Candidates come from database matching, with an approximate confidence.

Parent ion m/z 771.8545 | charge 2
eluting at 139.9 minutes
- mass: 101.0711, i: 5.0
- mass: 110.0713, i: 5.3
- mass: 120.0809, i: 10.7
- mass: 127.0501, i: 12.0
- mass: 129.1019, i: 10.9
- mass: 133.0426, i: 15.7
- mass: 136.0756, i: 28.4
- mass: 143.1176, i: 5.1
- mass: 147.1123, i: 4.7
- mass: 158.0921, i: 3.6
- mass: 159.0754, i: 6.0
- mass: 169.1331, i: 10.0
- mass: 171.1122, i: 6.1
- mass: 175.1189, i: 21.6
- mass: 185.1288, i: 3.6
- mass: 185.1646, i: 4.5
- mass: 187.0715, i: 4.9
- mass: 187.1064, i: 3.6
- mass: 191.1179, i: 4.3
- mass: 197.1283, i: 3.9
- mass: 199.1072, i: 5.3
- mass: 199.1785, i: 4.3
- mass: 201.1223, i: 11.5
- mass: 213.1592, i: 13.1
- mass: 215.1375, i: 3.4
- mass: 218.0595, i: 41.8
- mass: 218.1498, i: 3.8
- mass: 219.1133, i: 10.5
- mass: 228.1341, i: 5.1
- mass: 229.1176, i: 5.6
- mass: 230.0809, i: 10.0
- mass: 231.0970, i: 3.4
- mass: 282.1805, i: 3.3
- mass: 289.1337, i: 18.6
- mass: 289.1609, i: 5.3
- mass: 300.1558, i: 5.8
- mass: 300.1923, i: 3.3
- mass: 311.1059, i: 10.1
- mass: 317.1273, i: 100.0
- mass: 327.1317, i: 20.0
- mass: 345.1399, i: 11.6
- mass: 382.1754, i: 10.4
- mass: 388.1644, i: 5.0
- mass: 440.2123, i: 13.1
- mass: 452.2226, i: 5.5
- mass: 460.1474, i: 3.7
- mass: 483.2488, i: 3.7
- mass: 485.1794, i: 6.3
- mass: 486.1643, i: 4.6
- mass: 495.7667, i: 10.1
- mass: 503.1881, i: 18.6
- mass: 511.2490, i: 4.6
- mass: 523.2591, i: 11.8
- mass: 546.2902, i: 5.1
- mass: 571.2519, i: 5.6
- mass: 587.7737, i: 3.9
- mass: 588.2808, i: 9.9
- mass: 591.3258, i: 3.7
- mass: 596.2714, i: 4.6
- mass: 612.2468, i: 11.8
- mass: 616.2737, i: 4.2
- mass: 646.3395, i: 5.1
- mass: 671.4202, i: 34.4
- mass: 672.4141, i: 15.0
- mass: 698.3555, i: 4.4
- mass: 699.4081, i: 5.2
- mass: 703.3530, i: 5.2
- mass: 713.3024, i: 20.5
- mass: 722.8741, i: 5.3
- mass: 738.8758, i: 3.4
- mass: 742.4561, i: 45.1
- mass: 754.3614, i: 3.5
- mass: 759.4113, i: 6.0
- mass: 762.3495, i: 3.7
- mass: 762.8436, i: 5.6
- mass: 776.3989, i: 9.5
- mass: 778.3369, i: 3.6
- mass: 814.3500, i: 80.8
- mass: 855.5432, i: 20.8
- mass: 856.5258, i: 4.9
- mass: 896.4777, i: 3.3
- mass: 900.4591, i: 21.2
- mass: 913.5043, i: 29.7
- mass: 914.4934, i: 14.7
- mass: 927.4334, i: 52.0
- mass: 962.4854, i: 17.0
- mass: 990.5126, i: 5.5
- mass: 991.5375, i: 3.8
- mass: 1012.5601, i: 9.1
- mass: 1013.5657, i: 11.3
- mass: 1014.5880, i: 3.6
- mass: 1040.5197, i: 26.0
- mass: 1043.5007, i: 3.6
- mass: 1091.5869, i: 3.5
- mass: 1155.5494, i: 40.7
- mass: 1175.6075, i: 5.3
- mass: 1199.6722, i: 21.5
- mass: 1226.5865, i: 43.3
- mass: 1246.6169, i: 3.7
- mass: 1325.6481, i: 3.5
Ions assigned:
| m/z | ion |
|---|---|
| 317.1273 | b3 |
| 814.3500 | y7 |
| 927.4334 | y8 |
| 1226.5865 | y11 |
| 218.0595 | b2 |
| 1155.5494 | y10 |
| 136.0756 | imm Y |
| 1040.5197 | y9 |
| 175.1189 | y1 |
| 713.3024 | y6 |
| 503.1881 | b5 |
| 289.1337 | a3 |
| 133.0426 | a1 |
| 612.2468 | y5 |
| 201.1223 | internal DL-CO |
| 588.2808 | a6 |
| 485.1794 | b5-H2O |
| 171.1122 | internal VA |
| 159.0754 | internal AD-CO |
| 300.1558 | internal ADL |
| 229.1176 | internal DL |
| 762.8436 | precursor-H2O²⁺ |
| 452.2226 | y4 |
| 289.1609 | y3 |
| 143.1176 | internal VA-CO |
| 228.1341 | internal GVA |
| 388.1644 | b4 |
| 187.0715 | internal AD |
| 616.2737 | b6 |
| 197.1283 | internal IT-H2O |
| 158.0921 | y1-NH3 |
| 1325.6481 | y12 |
| 215.1375 | internal IT |
Candidate: C[Carbamidomethyl]GVADLITTC[Carbamidomethyl]YGGR
Match confidence: near certain
Modified residues: carbamidomethylation on C1 and carbamidomethylation on C10 | Molecular formula: C63H103N19O22S2 | Calculated monoisotopic mass: 1541.6966 Da | Error: -1.4 ppm | Intensity explained: 51% | Order not fixed by the main ion series: C1-G2

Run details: The sample originates from Homo sapiens. Sample details: material: colorectal tissue, microdissected cells (FFPE); clinical group: adenoma. Fragmentation by HCD.